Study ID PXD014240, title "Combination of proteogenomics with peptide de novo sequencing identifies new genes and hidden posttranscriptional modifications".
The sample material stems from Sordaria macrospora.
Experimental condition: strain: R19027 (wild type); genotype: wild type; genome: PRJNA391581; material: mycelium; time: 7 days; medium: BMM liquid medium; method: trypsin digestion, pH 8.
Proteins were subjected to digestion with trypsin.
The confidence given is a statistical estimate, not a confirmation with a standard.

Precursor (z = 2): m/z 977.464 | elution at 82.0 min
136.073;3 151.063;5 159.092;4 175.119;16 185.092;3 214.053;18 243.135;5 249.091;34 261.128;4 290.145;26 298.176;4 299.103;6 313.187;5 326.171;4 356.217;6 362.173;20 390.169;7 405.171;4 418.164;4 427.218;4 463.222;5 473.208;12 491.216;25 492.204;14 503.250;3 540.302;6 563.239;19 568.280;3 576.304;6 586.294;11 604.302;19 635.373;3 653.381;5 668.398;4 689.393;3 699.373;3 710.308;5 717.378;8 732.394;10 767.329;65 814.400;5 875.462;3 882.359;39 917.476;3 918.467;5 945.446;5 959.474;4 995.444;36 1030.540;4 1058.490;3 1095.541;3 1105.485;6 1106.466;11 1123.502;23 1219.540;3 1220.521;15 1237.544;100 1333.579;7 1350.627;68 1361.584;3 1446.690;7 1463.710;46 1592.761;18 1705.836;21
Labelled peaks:
| m/z | ion |
|---|---|
| 175.119 | y1 +R |
| 290.145 | y2 +D |
| 405.171 | y3 +D |
| 492.204 | y4 +S |
| 563.239 | y5 +A |
| 710.308 | y6 +F |
| 767.329 | y7 +G |
| 882.359 | y8 +D |
| 995.444 | y9 +L |
| 1123.502 | y10 +Q |
| 1237.544 | y11 +N |
| 1350.627 | y12 +L |
| 1463.710 | y13 +L |
| 1592.761 | y14 +E |
| 1705.836 | y15 +L |
| 249.091 | b2 +TM(ox) |
| 362.173 | b3 +L |
| 491.216 | b4 +E |
| 604.302 | b5 +L |
| 717.378 | b6 +L |
| 959.474 | b8 +NQ |
| 1105.485 | y10-H2O |
| 1106.466 | y10-NH3 |
| 1219.540 | y11-H2O |
| 1220.521 | y11-NH3 |
| 1446.690 | y13-NH3 |
| 185.092 | b2-CH4SO |
| 298.176 | b3-CH4SO |
| 427.218 | b4-CH4SO |
| 473.208 | b4-H2O |
| 540.302 | b5-CH4SO |
| 586.294 | b5-H2O |
| 653.381 | b6-CH4SO |
| 699.373 | b6-H2O |
| 814.400 | b7-NH3 |
| 463.222 | a4 |
| 576.304 | a5 |
| 689.393 | a6 |
| 243.135 | internal-LE |
| 261.128 | internal-M(ox)L |
| 356.217 | internal-LEL |
| 390.169 | internal-M(ox)LE |
| 503.250 | internal-M(ox)LEL |
Interpretation: TM(ox)LELLNQLDGFASDDR (confidence 0.99)
Modifications: oxidation on M2
Molecular formula: C82H132N22O31S
Calculated monoisotopic mass: 1952.9150 Da
Explained intensity: 88%
Backbone bonds with an ion: 15 of 16
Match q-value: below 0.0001
Precursor neutral mass: 1952.913 Da
Residues the ladder does not order: T1-M2